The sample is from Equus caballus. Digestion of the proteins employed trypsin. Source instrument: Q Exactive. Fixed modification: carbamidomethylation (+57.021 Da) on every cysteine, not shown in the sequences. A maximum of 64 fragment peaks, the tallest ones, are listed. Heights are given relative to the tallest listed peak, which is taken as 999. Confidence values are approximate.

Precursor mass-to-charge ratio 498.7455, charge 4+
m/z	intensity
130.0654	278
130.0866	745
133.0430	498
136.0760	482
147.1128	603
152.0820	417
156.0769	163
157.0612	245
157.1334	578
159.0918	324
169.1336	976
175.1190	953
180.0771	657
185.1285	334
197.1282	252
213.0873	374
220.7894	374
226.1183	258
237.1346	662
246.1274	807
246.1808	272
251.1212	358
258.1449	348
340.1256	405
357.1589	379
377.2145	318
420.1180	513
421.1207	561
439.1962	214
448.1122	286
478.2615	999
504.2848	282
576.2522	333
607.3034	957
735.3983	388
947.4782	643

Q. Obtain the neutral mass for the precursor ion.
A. Result 1990.953 Da; calc: (m/z − 1.00728) × 4.

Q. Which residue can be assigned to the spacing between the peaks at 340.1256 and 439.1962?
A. For a gap of 99.0706, the match is valine (V), with residue mass 99.0684.

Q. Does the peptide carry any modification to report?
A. None to report.

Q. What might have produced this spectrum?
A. SDHVHPVCLPDKETTTR - 99%

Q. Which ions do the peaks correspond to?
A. {"y1": 175.1190, "y3": 377.2145, "y4": 478.2615, "y5": 607.3034, "y6": 735.3983, "y8": 947.4782, "b3": 340.1256, "b4": 439.1962, "b5": 576.2522, "internal PVC": 357.1589, "immonium C(cam)": 133.0430}

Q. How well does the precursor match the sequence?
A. Theoretical m/z = 498.7455, thus error = -0.1 ppm.

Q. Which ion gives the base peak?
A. The peak at m/z 478.2615 is the ion y4, which here means the last 4 residues (TTTR), charge 1+.

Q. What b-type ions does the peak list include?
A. b3, b4 and b5.

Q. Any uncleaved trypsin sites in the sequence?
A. 1 missed, following K12.